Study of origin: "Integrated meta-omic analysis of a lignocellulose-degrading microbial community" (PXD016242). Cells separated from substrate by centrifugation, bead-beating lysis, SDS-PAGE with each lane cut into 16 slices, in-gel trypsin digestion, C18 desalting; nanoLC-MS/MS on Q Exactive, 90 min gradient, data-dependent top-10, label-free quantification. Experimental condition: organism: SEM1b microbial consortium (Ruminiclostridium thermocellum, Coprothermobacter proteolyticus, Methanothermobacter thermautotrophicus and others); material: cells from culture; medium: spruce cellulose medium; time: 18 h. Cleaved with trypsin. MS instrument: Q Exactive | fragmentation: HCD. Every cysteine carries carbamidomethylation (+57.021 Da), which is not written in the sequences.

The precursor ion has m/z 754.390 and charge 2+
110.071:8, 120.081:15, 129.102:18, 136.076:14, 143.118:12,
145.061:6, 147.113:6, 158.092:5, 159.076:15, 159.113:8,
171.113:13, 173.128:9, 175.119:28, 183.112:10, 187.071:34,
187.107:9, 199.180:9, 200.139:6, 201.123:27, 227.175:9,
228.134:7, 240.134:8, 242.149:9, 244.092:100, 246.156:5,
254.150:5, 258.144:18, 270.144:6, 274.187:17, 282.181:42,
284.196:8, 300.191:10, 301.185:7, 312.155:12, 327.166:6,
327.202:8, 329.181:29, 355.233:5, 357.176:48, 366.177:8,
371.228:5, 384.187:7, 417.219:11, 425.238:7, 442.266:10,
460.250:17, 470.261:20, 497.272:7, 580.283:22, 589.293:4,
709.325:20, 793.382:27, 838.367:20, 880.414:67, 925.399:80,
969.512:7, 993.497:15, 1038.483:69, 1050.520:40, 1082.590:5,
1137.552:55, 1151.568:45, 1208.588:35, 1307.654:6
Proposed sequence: LSVASGISGFEGEVR (prob. 99%)
Modifications: none; Calculated monoisotopic mass: 1506.7678 Da; Explained intensity: 41%; Cleavages seen: 11 of 14; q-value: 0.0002; Source protein: M42 family metallopeptidase (HA285_08265, A0A7J4MY56); Location: 8-22; Measured neutral mass: 1506.765 Da
Ion assignments: y1 175.119, y2 274.187, y4 460.250, y5 589.293, y7 793.382, y8 880.414, y9 993.497, y10 1050.520, y11 1137.552, y12 1208.588, y13 1307.654, b2 201.123, b3 300.191, b4 371.228, y1-NH3 158.092, b2-H2O 183.112, b3-H2O 282.181, b6-H2O 497.272, a2 173.128, internal SVA-H2O 240.134, internal SVA 258.144, internal ASGI 329.181, F immonium 120.081
Another precursor seems to contribute: DAGLLLSEEYGNAR, 2+, precursor 754.37. Ions: b2 187.071, b3 244.092, y2 246.156, b4 357.176, y4 417.219, b5 470.261, y5 580.283, y6 709.325, y7 838.367, y8 925.399, y9 1038.483, y10 1151.568